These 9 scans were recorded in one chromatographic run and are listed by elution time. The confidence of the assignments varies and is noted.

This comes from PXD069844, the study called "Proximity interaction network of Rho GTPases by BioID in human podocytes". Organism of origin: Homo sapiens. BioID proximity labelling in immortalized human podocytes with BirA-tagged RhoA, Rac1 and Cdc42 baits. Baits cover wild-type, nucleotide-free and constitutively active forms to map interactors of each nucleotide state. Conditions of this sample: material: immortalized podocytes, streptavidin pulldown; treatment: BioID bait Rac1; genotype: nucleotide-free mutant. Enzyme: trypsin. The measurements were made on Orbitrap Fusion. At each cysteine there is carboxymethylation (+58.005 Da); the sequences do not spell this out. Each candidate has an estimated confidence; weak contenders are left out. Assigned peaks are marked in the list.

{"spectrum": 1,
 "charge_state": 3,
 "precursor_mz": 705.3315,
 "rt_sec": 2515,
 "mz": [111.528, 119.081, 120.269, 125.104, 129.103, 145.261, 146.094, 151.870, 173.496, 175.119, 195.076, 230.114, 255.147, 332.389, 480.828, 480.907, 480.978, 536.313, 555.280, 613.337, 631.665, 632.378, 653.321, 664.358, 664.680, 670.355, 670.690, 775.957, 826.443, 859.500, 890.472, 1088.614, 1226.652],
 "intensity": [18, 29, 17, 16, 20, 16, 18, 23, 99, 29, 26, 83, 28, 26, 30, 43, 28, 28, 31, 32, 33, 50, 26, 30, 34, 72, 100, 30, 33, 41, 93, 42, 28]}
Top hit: no peptide assigned

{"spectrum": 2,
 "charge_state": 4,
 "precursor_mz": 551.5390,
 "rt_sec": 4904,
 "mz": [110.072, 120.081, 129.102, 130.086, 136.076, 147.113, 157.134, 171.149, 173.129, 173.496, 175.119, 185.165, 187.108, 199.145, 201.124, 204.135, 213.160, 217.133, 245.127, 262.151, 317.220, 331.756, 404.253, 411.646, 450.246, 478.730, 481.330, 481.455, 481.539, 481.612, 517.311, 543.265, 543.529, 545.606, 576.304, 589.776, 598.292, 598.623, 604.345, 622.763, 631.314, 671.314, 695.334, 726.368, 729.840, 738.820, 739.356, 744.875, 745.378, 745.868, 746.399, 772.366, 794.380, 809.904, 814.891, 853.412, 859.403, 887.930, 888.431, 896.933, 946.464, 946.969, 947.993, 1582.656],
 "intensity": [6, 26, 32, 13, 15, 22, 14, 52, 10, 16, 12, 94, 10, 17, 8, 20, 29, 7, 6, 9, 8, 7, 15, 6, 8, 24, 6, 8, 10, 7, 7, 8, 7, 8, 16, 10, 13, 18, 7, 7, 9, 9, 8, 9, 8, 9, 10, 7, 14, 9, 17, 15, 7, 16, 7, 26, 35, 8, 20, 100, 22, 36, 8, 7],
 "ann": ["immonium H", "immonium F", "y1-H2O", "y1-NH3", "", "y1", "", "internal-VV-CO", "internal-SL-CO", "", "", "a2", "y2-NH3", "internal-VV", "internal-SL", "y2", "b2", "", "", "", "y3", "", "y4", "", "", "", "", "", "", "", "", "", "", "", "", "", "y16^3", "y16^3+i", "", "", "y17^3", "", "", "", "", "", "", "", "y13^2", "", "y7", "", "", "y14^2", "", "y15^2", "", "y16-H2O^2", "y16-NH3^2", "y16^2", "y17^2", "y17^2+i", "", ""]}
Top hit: VIVVSSESHRFTDINDSLGK, very strong

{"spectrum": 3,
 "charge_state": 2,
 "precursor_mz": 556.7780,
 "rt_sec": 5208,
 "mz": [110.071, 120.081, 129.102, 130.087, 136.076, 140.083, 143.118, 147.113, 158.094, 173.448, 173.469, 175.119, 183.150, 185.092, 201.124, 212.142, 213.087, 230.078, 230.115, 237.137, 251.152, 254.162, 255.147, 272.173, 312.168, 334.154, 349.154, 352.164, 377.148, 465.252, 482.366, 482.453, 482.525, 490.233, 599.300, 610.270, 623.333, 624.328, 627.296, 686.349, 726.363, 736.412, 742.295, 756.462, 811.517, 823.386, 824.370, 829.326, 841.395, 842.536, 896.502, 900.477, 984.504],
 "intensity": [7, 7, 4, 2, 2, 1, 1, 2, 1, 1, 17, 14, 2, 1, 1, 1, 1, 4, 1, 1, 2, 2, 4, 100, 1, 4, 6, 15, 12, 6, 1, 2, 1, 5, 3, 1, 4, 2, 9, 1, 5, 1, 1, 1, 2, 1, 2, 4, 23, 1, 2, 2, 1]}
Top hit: unassigned

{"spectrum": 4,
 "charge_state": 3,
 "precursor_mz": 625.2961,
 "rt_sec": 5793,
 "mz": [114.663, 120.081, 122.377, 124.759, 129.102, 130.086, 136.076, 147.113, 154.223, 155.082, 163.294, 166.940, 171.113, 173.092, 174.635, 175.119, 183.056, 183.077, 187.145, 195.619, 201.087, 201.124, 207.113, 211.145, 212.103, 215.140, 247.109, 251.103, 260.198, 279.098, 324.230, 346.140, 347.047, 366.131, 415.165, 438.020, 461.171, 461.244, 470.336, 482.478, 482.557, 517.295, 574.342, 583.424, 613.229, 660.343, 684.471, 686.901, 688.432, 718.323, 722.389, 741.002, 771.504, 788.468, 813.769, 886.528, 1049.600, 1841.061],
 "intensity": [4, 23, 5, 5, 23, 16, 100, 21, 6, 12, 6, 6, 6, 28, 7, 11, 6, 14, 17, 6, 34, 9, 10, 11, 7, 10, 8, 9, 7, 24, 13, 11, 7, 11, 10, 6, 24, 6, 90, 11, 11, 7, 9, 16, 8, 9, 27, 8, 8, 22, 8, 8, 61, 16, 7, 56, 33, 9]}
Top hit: unassigned

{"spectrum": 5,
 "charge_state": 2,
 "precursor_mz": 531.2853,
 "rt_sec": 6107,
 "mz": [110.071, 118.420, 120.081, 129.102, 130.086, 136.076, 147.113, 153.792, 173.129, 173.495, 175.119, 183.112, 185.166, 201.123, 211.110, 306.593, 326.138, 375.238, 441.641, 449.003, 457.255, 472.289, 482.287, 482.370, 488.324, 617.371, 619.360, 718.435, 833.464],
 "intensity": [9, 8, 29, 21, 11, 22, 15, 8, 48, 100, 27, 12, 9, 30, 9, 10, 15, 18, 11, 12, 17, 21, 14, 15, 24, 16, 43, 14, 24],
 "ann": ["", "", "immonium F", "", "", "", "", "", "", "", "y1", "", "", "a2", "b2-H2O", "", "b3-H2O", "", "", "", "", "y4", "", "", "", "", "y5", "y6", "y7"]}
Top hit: EVDVFSPLR, strong

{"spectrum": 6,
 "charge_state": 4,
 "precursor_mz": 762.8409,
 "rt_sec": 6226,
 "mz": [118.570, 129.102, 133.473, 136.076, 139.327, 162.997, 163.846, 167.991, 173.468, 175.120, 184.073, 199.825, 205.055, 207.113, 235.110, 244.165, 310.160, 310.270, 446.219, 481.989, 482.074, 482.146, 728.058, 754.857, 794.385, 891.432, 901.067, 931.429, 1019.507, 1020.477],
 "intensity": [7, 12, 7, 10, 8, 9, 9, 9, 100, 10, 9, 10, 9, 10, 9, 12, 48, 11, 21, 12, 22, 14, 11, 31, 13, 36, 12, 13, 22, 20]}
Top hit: no confident match

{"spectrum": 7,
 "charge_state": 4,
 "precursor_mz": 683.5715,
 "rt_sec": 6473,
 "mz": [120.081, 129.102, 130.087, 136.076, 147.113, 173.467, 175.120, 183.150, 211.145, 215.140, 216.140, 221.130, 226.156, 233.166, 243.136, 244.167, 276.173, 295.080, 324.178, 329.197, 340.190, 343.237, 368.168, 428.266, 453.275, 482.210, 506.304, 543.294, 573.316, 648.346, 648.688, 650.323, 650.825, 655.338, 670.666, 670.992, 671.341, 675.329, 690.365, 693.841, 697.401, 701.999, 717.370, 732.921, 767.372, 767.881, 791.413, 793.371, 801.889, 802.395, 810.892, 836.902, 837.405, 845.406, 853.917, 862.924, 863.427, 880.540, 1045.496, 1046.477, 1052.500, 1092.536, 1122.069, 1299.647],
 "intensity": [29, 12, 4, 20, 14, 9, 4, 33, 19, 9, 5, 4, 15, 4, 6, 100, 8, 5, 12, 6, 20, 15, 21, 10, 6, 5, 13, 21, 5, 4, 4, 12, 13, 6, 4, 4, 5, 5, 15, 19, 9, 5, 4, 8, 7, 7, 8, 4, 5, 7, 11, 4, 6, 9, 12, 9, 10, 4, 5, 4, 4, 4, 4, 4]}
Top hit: not identified

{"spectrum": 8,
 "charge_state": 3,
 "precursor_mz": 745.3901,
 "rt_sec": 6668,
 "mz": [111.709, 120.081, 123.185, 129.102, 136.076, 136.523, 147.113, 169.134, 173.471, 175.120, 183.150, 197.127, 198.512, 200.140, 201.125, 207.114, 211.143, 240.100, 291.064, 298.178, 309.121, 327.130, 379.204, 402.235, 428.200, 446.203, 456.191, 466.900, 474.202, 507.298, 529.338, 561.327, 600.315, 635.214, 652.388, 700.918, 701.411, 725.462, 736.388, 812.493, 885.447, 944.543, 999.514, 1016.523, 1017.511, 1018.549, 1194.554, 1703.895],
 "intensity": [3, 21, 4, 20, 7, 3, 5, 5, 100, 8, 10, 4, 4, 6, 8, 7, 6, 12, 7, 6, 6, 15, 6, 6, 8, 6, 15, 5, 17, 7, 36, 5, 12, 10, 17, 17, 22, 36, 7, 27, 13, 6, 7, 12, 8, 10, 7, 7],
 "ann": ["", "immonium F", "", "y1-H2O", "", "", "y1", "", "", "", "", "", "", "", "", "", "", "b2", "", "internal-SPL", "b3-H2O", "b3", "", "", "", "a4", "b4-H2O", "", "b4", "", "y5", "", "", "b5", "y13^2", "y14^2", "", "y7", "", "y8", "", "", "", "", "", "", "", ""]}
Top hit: (-17.03)-QQSFCAKPPPSPLSPVPSVVK, very strong

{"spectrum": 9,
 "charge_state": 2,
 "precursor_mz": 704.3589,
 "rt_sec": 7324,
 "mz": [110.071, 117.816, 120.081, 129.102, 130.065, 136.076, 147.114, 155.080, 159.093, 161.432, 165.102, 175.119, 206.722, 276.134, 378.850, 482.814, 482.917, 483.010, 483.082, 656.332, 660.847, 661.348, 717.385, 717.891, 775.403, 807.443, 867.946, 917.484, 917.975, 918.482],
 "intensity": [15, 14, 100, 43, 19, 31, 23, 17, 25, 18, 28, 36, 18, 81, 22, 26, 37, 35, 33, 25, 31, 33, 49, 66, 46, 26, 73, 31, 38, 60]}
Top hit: unassigned